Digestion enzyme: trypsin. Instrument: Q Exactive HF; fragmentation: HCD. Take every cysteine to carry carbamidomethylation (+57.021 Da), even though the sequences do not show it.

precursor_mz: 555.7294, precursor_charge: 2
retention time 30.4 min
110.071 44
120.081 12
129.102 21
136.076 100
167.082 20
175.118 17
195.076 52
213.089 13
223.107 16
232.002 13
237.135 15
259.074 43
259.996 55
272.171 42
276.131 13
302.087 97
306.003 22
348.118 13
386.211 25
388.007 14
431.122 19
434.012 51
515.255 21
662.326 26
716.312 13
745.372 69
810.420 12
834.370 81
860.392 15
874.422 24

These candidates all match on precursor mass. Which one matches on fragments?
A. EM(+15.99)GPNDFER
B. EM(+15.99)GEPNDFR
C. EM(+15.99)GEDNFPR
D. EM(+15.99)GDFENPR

D, i.e. EM(+15.99)GDFENPR. The b and y ions that match come to 2 for A, 3 for B, 3 for C and 6 for D.

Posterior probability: 99%
Ion assignments:
ion	m/z
immonium F	120.08
y1	175.12
b2-H2O	259.07
y2	272.17
y3	386.21
b4-H2O	431.12
y4	515.26
y5	662.33
y7	834.37